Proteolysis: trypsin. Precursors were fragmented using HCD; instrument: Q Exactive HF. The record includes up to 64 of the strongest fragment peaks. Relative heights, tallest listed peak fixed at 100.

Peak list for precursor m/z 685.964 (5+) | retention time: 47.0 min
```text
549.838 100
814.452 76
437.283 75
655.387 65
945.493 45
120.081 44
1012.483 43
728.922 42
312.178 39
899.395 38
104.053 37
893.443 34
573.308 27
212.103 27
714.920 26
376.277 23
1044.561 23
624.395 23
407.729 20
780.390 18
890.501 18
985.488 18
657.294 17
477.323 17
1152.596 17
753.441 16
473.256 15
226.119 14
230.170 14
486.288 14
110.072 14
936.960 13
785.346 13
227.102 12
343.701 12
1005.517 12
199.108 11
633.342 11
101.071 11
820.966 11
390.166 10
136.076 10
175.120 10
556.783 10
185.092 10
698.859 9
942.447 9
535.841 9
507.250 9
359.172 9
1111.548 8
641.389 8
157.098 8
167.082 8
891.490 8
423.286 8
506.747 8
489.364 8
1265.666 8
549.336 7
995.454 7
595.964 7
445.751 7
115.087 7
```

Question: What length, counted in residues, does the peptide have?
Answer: 23 residues.

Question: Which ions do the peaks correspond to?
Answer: y1 376.28, y2 477.32, y3 624.40, y4 753.44, y5 890.50, y5(2+) 445.75, y6 1005.52, y7 1152.60, y8 1265.67, y8(2+) 633.34, y9(2+) 698.86, y10(2+) 780.39, y12(2+) 893.44, y12(3+) 595.96, y13(2+) 936.96, y14(2+) 985.49, b4(2+) 437.28, b6(2+) 549.84, b8(2+) 655.39, b9(2+) 728.92, b11(2+) 820.97, int(PS-CO) 157.10, int(PS-H2O) 167.08, int(PS) 185.09, int(PE-CO) 199.11, int(PN) 212.10, int(PQ) 226.12, int(PE) 227.10, int(PNF) 359.17, int(PEY) 390.17, immonium Q 101.07, immonium M 104.05, immonium H 110.07, immonium F 120.08, immonium Y 136.08, intact tag 230.17

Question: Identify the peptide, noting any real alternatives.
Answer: [TMT6plex]-ASQK[TMT6plex]PQPNFPSPEYMIFDHEFTK[TMT6plex] [0.99]
Likely interfering peptide: [TMT6plex]-IDDLQMVLNQTEDHR (3+), giving y1 175.12, y2 312.18, b3 573.31, y5 657.29, b5 814.45, y7 899.40, b6 945.49, y8 1012.48, b7 1044.56, y9 1111.55